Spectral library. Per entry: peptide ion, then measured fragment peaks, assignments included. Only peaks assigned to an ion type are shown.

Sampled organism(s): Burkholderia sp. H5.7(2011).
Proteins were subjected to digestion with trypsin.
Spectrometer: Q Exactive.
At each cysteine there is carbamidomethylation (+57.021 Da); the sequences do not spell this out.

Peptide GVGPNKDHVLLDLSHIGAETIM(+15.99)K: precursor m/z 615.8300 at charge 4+
230.150 21 y2-CH4SO
294.148 43 y2
403.203 66 b8++
452.738 35 b9++
509.275 26 b10++
623.336 31 b12++
650.322 17 b7-H2O
665.840 17 y12++
679.374 27 y18+++
701.385 70 y7-CH4SO
713.868 17 y13-NH3++
714.389 32 b14-H2O++
722.384 100 y13++
746.925 24 y14-CH4SO++
765.383 83 y7
768.742 29 y21+++
778.924 32 y14++
805.399 82 b8
878.465 38 y8
Match confidence: confident

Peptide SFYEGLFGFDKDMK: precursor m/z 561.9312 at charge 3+
120.081 45 immonium F
129.103 14 y1-H2O
130.087 5 y1-NH3
136.076 44 immonium Y
143.118 6 int GL-CO
147.113 12 y1
169.061 1 int EG-H2O
171.113 2 int GL
187.071 4 int EG
205.097 1 int FG
207.113 100 a2
235.108 12 b2
244.130 3 int DK
260.144 1 y2-H2O
265.118 18 int YE-CO
278.153 22 y2
283.144 5 int FY-CO
293.113 13 int YE
300.155 4 int EGL
311.140 1 int FY
318.182 1 int GLF
350.135 19 int YEG
393.181 3 y3
467.192 1 int FGFD
494.232 2 y8++
506.224 2 int FDKD
521.274 5 y4
579.287 2 y10++
618.288 2 y5-H2O
636.304 5 y5
783.374 3 y6
840.394 14 y7
842.385 5 precursor++
987.461 12 y8
988.466 15 y8 13C
1157.576 5 y10
Match confidence: confident

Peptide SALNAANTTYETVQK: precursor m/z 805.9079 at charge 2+
129.103 12 y1-H2O
130.086 14 y1-NH3
131.081 44 a2
147.113 32 y1
158.092 14 int NA-CO
159.076 74 b2
186.088 39 int NA
228.134 100 int LN
254.149 24 b3-H2O
257.124 14 int NAA
257.161 24 y2-H2O
258.145 30 y2-NH3
272.160 50 b3
275.172 38 y2
299.170 48 int ALN
368.193 22 b4-H2O
374.239 27 y3
386.203 26 b4
429.248 10 a5
439.229 10 b5-H2O
440.216 31 b5-NH3
457.240 41 b5
475.289 66 y4
528.272 9 b6
604.331 44 y5
767.390 29 y6
868.440 37 y7
869.442 40 y7 13C
969.479 39 y8
1066.507 31 y9-NH3
1083.531 50 y9
1154.566 53 y10
1208.569 10 y11-NH3
1209.568 10 y11-NH3 13C
1225.606 10 y11
1339.640 12 y12
Match confidence: confident

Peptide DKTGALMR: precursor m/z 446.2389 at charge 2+
74.060 3 immonium T
84.081 47 immonium K-NH3
86.097 32 immonium L/I
175.118 20 y1
226.118 39 b2-H2O
227.101 3 b2-NH3
244.129 26 b2
289.130 6 y2-NH3
306.157 5 y2
345.176 9 b3
388.724 9 y7++
419.240 3 y3
437.231 13 precursor-H2O++
490.283 5 y4
547.300 55 y5
630.341 15 y6-H2O
631.324 3 y6-NH3
648.348 100 y6
Match confidence: confident

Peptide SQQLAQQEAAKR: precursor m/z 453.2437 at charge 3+
101.071 73 immonium Q
102.055 8 immonium E
157.133 31 int LA-CO
175.119 69 y1
185.127 8 int LA
198.087 8 b2-H2O
199.071 12 b2-NH3
200.103 30 int AQ
214.155 32 int QL-CO
216.098 86 b2
242.150 11 int QL
303.213 9 y2
313.188 24 int QLA
327.129 13 b3-NH3
343.186 9 y6-NH3++
344.158 11 b3
374.250 22 y3
406.721 35 y7-H2O++
407.216 48 y7-NH3++
415.726 9 y7++
442.735 11 y8-NH3++
445.290 46 y4
451.246 52 y8++
507.788 47 y9++
528.279 77 b5
562.812 76 y10-H2O++
563.308 100 y10-NH3++
571.814 9 y10++
574.333 56 y5
627.334 14 y11-NH3++
685.363 11 y6-NH3
702.391 76 y6
830.443 32 y7
901.486 66 y8
Match confidence: confident